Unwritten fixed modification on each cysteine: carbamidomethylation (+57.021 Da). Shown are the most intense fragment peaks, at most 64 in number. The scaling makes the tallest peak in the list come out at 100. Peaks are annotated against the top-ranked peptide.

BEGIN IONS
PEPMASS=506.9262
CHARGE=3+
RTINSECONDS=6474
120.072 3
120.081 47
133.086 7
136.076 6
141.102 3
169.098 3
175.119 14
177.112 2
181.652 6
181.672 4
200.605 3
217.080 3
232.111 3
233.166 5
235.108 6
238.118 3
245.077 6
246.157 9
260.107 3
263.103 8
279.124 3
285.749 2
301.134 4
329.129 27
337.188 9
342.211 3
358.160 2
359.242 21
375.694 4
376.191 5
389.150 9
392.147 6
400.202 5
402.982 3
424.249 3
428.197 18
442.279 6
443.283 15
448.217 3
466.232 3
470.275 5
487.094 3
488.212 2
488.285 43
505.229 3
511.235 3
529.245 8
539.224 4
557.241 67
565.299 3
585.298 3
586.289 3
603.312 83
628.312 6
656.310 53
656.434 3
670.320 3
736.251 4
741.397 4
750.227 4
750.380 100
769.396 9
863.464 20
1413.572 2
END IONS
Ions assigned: 120.08 is immonium F, 141.10 is a2, 169.10 is b2, 175.12 is y1, 232.11 is internal-CV-CO, 235.11 is internal-FD-CO, 245.08 is internal-DE, 246.16 is y2, 260.11 is internal-CV, 263.10 is internal-FD, 301.13 is a3, 329.13 is b3, 342.21 is y3-NH3, 358.16 is internal-DEL, 359.24 is y3, 375.69 is y6 2+, 376.19 is internal-LFD, 389.15 is internal-CVE, 392.15 is internal-FDE, 400.20 is a4, 428.20 is b4, 470.28 is y4-H2O, 488.29 is y4, 505.23 is internal-LFDE, 529.25 is a5, 557.24 is b5, 585.30 is y5-H2O, 586.29 is y5-NH3, 603.31 is y5, 628.31 is a6, 656.31 is b6, 741.40 is a7, 750.38 is y6, 769.40 is b7, 863.46 is y7
Best hit: PACVEVLFDELAR (confident, 99%)
Mods: only the fixed ones | Elemental formula: C67H107N17O21S | Intensity explained: 83% | Bonds covered: 11 of 12 | Neutral mass: 1517.757 Da | Order taken from the database: P1-A2

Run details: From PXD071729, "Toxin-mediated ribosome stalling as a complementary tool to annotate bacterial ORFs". Species: Mycobacterium tuberculosis H37Rv. enzyme=trypsin. These spectra were measured on Orbitrap Eclipse.